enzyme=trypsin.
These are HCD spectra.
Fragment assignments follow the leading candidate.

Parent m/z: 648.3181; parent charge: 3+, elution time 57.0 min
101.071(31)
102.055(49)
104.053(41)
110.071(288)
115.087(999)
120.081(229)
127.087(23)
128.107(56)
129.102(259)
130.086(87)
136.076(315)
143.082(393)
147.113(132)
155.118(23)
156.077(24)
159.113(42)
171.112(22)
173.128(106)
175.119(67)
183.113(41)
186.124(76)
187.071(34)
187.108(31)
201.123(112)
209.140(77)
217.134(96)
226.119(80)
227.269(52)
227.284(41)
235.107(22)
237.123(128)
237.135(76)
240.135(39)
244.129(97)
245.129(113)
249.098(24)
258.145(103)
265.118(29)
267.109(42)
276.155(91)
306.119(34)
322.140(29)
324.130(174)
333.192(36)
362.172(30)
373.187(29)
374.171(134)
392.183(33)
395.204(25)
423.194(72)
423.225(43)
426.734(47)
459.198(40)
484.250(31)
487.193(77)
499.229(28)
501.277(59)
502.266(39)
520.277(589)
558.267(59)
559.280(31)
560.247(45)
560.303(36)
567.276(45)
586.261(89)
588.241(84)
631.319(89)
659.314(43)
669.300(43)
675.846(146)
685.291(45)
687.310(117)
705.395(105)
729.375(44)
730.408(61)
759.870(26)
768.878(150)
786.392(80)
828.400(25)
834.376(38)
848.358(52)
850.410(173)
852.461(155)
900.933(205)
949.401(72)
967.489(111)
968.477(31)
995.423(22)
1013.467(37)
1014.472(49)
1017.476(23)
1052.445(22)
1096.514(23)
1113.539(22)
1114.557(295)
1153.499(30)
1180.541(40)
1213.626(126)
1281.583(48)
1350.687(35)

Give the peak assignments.
147.113 [y1], 276.155 [y2], 423.225 [y3], 520.277 [y4], 705.395 [y6], 852.461 [y7], 426.734 [y7++], 967.489 [y8], 484.250 [y8++], 1114.557 [y9], 1213.626 [y10], 1350.687 [y11], 675.846 [y11++], 768.878 [y13++], 850.410 [y14++], 567.276 [y14+++], 900.933 [y15++], 143.082 [b1], 244.129 [b2], 129.102 [y1-H2O], 130.086 [y1-NH3], 258.145 [y2-H2O], 502.266 [y4-H2O], 759.870 [y13-H2O++], 226.119 [b2-H2O], 115.087 [a1], 186.124 [internal-GK], 187.071 [internal-GE], 209.140 [internal-HV-CO], 217.134 [internal-PF-CO], 237.123 [internal-TY-CO], 237.135 [internal-HV], 245.129 [internal-PF], 249.098 [internal-EH-H2O], 265.118 [internal-TY], 267.109 [internal-EH], 306.119 [internal-GEH-H2O], 322.140 [internal-TYG], 324.130 [internal-GEH], 333.192 [internal-FGK], 362.172 [internal-VFD], 374.171 [internal-PFE], 487.193 [internal-YGEH], 499.229 [internal-HVFD], 102.055 [immonium E], 110.071 [immonium H], 120.081 [immonium F], 136.076 [immonium Y]

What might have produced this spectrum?
(+43.01)-VTYGEHVFDFGKPFEK
Est. probability: 85%
Runners-up: anything else, 15%